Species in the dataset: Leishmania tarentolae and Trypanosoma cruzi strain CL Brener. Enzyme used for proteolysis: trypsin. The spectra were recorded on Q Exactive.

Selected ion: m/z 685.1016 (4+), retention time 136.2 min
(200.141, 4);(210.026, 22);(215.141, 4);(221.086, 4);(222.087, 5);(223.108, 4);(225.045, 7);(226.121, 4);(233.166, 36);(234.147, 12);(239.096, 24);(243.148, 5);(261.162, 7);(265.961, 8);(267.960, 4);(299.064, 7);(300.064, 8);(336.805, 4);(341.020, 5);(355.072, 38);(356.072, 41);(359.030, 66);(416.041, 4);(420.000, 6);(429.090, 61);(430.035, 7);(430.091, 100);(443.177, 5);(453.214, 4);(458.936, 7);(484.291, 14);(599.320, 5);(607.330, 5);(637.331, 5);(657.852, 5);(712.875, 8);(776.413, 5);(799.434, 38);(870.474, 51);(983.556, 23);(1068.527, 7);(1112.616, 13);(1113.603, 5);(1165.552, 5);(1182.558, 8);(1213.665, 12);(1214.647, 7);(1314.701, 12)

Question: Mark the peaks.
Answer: y2 +SK = 234.147, y4 +HI = 484.291, y5 +D = 599.320, y7 +LS = 799.434, y8 +A = 870.474, y9 +I = 983.556, y10 +E = 1112.616, y11 +T = 1213.665, y11^2+ = 607.330, y12 +T = 1314.701, y12^2+ = 657.852, b2 +LF = 261.162, b6 = 776.413, b8 +YE = 1068.527, b9 +N = 1182.558, y13-18^2+ = 712.875, b2-18 = 243.148, b9-17 = 1165.552, a2 = 233.166, internal LSDH = 453.214

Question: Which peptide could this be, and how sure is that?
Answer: LFNKWSYENLQTTEIALSDHISK
Conf.: 99%

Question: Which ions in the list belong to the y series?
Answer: y2, y4, y5, y7, y8, y9, y10, y11 and y12.